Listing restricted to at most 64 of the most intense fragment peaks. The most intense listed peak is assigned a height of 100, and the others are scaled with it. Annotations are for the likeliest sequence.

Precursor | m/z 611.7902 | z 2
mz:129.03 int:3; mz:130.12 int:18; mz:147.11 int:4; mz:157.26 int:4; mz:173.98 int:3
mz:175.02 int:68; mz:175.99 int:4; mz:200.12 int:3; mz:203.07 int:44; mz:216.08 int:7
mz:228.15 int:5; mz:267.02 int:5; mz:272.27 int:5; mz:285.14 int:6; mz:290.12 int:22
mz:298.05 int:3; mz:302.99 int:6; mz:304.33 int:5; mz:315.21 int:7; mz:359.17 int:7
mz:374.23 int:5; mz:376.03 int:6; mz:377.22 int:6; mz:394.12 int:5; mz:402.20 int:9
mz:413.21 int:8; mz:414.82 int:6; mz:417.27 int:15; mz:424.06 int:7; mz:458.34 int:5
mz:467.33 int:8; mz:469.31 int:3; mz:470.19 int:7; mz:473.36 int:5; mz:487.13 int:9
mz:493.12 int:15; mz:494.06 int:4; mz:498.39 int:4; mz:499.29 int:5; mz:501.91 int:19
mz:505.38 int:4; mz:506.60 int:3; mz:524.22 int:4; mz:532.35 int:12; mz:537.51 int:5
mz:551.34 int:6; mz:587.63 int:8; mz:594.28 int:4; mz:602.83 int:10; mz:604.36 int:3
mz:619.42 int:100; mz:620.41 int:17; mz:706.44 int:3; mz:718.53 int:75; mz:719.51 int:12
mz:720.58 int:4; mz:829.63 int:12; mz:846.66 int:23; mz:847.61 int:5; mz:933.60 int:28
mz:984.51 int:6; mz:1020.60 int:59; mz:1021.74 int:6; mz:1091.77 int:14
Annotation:
| m/z | ion |
|---|---|
| 304.33 | y2+ |
| 417.27 | y3+ |
| 532.35 | y4+ |
| 619.42 | y5+ |
| 718.53 | y6+ |
| 846.66 | y7+ |
| 933.60 | y8+ |
| 467.33 | y8++ |
| 1020.60 | y9+ |
| 1091.77 | y10+ |
| 203.07 | b2+ |
| 290.12 | b3+ |
| 505.38 | b5+ |
| 604.36 | b6+ |
| 157.26 | y1-H2O+ |
| 829.63 | y7-NH3+ |
| 501.91 | y9-H2O++ |
| 272.27 | b3-H2O+ |
| 359.17 | b4-H2O+ |
| 487.13 | b5-H2O+ |
| 175.02 | y1+ or a2+ |
| 602.83 | prec-H2O++ |
| 620.41 | y5+ 13C |
| 719.51 | y6+ 13C |
| 847.61 | y7+ 13C |
| 1021.74 | y9+ 13C |
Proposed peptides:
- MASSQVSDIER (0.99)
Molecular formula: C48H83N15O20S
Calculated mass: 1221.5660 Da
Precursor mass error: -0.1 ppm
Explained intensity: 73%
Bond coverage: 9 of 10
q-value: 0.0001

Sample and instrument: Origin (species): Methylorubrum extorquens PA1. Experimental condition: strain: PA1; material: bacterial cells. Proteins were digested with trypsin. Instrument: Orbitrap Fusion; fragmentation: HCD. Expect fragment mass errors of up to 0.5 m/z.